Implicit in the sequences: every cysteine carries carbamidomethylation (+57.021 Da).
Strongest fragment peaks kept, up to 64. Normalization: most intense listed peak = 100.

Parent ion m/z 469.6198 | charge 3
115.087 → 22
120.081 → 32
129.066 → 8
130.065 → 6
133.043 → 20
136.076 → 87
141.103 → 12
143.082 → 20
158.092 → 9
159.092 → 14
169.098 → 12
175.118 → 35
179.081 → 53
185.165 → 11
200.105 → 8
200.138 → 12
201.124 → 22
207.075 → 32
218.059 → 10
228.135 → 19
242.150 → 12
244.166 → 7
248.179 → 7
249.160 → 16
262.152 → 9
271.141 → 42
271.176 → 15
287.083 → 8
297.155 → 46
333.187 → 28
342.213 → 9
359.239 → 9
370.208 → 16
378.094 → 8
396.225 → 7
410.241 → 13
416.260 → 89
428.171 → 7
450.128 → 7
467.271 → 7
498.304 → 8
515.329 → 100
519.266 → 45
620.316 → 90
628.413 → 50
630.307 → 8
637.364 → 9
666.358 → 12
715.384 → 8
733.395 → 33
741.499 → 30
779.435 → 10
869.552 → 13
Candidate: AAQVPAQLLVGALR
Confidence in the match: very strong
Mods: none | Molecular formula: C63H111N19O17 | Monoisotopic mass: 1405.8405 Da | Precursor mass error: -2.1 ppm | Bonds covered: 10 of 13 | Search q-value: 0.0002 | Protein: Monocyte differentiation antigen CD14 (CD14, P08571) | Protein's organism: Homo sapiens | Observed mass: 1405.838 Da | Peptide ends: one end was not made by the enzyme | Order taken from the database: P5-A6, A12-L13
Peak assignments:
115.087 → 22 [a2+]
120.081 → 32 [none]
129.066 → 8 [none]
130.065 → 6 [none]
133.043 → 20 [none]
136.076 → 87 [none]
141.103 → 12 [none]
143.082 → 20 [b2+]
158.092 → 9 [y1-NH3+]
159.092 → 14 [none]
169.098 → 12 [none]
175.118 → 35 [y1+]
179.081 → 53 [none]
185.165 → 11 [none]
200.105 → 8 [none]
200.138 → 12 [none]
201.124 → 22 [none]
207.075 → 32 [none]
218.059 → 10 [none]
228.135 → 19 [int(VGA)]
242.150 → 12 [int(GAL)]
244.166 → 7 [none]
248.179 → 7 [none]
249.160 → 16 [none]
262.152 → 9 [none]
271.141 → 42 [b3+]
271.176 → 15 [y2-NH3+]
287.083 → 8 [none]
297.155 → 46 [int(PAQ)]
333.187 → 28 [none]
342.213 → 9 [y3-NH3+]
359.239 → 9 [y3+]
370.208 → 16 [b4+]
378.094 → 8 [none]
396.225 → 7 [int(AQVP)]
410.241 → 13 [int(PAQL)]
416.260 → 89 [y4+]
428.171 → 7 [none]
450.128 → 7 [none]
467.271 → 7 [none]
498.304 → 8 [y5-NH3+]
515.329 → 100 [y5+]
519.266 → 45 [none]
620.316 → 90 [none]
628.413 → 50 [y6+]
630.307 → 8 [none]
637.364 → 9 [none]
666.358 → 12 [b7+]
715.384 → 8 [none]
733.395 → 33 [none]
741.499 → 30 [y7+]
779.435 → 10 [b8+]
869.552 → 13 [y8+]

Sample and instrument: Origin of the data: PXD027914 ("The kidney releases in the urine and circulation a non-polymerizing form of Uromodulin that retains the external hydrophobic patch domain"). Sample: Homo sapiens. Sample details: material: urine; method: Orbitrap Exploris 480, FAIMS 3 compensation voltages, 180 min gradient. Proteolysis was carried out with trypsin. Frag. method: HCD.